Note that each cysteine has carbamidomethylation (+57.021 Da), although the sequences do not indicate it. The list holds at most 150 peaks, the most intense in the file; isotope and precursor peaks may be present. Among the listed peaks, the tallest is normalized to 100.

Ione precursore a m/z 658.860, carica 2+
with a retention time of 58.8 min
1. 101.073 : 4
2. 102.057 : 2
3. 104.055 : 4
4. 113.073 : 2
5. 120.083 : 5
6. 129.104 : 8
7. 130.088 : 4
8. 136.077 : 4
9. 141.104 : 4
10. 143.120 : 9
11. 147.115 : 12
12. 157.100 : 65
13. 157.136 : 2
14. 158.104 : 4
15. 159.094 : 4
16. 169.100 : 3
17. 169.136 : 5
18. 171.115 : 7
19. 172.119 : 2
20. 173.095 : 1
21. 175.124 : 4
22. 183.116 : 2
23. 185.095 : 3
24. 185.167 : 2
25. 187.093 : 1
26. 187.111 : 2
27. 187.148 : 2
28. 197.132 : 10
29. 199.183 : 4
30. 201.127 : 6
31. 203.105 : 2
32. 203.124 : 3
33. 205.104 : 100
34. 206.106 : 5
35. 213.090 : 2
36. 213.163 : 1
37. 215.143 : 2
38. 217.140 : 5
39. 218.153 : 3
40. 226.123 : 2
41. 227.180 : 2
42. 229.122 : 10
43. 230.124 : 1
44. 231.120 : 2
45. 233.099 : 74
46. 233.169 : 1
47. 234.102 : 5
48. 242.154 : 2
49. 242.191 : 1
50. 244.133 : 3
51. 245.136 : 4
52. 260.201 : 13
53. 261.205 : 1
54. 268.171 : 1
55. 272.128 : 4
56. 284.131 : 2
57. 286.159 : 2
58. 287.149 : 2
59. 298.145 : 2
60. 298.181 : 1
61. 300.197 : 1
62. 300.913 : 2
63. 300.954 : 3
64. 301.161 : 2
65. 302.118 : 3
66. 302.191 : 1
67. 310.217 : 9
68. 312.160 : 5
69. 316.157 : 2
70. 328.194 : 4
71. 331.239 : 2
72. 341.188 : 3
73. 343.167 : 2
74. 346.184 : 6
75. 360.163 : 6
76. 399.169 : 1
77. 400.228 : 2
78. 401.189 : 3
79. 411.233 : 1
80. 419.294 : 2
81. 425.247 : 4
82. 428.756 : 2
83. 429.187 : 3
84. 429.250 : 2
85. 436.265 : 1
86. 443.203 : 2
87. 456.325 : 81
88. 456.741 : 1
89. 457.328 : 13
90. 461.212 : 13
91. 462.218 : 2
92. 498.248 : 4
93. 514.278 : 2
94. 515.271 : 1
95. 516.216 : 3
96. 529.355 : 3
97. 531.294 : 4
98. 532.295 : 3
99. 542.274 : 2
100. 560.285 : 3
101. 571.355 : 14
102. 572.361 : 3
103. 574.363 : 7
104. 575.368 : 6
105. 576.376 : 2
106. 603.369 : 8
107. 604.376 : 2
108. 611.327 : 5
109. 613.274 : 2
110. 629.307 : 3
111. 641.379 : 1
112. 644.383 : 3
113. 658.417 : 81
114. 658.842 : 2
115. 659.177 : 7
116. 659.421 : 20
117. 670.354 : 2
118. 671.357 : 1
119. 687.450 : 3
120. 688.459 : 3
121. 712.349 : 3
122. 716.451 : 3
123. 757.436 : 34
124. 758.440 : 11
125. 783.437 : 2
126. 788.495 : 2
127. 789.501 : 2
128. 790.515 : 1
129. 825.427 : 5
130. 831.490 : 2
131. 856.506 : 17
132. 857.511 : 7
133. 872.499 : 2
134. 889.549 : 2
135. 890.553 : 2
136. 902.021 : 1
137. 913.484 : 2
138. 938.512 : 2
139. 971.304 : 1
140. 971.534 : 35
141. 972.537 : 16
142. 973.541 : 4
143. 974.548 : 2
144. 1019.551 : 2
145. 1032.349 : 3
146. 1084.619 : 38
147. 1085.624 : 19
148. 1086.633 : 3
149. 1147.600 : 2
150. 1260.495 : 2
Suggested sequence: TMLDVWDPVIK
Match probability: 99%
Lower-ranked matches: -
Monoisotopic mass: 1315.6846 Da; Share of listed intensity explained: 61%; Backbone bonds with an ion: 8 of 10; Measured neutral mass: 1315.705 Da; Stretches of unproven order: T1-M2, P8-V9
Annotated peaks: 205.104 a2, 456.325 y4, 233.099 b2, 1084.619 y9, 971.534 y8, 757.436 y6, 1085.624 y9 iso1, 856.506 y7, 972.537 y8 iso1, 571.355 y5, 260.201 y2, 461.212 b4, 457.328 y4 iso1, 147.115 y1, 758.440 y6 iso1, 197.132 internal-PV, 229.122 internal-LD, 310.217 internal-PVI, 129.104 y1-H2O, 857.511 y7 iso1, 360.163 internal-MLD, 201.127 internal-LD-CO, 346.184 b3, 217.140 internal-ML-CO, 169.136 internal-PV-CO, 312.160 internal-DPV, 234.102 b2 iso1, 206.106 a2 iso1, 130.088 y1-NH3, 973.541 y8 iso2, 425.247 internal-DPVI, 104.055 immonium M, 159.094 immonium W, 328.194 internal-LDV, 245.136 internal-ML, 185.095 internal-DP-CO, 401.189 internal-DVW, 1086.633 y9 iso2, 302.118 internal-WD, 572.361 y5 iso1, 560.285 b5, 516.216 internal-DVWD, 542.274 b5-H2O, 286.159 internal-VW, 974.548 y8 iso3, 443.203 b4-H2O, 428.756 y7++, 185.167 internal-VI-CO, 462.218 b4 iso1, 213.090 internal-DP, 230.124 internal-LD iso1, 242.191 y2-H2O, 261.205 y2 iso1, 213.163 internal-VI

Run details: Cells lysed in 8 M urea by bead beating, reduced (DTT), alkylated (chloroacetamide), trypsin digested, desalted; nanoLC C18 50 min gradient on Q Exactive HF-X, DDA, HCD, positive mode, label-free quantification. The peptides come from proteins digested with trypsin. Acquisition: HCD on Q Exactive HF-X.